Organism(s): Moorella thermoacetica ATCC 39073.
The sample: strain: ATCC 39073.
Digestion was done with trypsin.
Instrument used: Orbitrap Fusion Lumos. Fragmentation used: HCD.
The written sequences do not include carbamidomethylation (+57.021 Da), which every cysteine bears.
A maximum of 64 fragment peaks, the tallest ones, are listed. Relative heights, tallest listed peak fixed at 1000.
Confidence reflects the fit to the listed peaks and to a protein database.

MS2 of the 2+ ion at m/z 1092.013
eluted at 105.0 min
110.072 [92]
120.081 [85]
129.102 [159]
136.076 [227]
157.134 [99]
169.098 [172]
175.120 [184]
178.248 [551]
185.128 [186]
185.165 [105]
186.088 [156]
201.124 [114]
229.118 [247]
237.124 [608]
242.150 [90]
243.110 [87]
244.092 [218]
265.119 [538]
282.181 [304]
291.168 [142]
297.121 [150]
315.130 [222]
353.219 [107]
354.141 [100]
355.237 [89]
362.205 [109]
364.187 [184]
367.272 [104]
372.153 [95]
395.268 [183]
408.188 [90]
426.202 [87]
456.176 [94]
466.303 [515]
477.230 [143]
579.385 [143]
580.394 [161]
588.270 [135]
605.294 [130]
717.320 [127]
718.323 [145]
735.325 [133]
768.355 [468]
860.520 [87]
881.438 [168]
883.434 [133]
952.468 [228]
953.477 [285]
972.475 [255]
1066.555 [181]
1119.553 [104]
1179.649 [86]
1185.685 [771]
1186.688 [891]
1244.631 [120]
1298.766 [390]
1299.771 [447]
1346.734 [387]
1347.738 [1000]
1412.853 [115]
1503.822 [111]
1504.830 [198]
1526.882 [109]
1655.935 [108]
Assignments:
y8 972.48
y9 +F 1119.55
b2 +AL 185.13
y1-H2O 129.10
y2-NH3 201.12
a2 157.13
F immonium 120.08
Suggested sequence: ALVENSMDGFFPDNEWIAK
Certainty: weak, 60%
Precursor neutral mass: 2182.011 Da